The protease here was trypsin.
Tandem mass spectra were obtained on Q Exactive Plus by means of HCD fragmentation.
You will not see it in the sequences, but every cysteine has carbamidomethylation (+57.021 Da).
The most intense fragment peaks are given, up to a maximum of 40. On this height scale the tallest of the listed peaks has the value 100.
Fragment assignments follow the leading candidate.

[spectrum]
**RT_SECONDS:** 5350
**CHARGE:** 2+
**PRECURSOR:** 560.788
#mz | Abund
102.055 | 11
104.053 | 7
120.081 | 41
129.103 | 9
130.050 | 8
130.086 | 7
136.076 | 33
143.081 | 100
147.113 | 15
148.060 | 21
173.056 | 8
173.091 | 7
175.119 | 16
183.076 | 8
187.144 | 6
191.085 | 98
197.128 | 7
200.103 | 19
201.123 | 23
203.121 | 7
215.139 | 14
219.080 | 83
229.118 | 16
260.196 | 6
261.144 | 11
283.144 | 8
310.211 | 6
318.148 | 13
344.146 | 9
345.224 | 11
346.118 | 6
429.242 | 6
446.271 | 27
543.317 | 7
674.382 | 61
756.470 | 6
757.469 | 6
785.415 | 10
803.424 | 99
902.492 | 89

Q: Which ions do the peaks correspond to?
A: 175.119 -> y1, 345.224 -> y3, 446.271 -> y4, 674.382 -> y6, 803.424 -> y7, 902.492 -> y8, 219.080 -> b2, 318.148 -> b3, 429.242 -> y4-17, 785.415 -> y7-18, 191.085 -> a2, 187.144 -> internal IT-28, 197.128 -> internal IT-18, 201.123 -> internal VE-28, 215.139 -> internal IT, 229.118 -> internal VE, 344.146 -> internal VED, 102.055 -> Imm-E, 104.053 -> Imm-M

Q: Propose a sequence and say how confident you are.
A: SMVEDITGLR (confidence 99%)

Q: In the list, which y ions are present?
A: y1, y3, y4, y6, y7 and y8.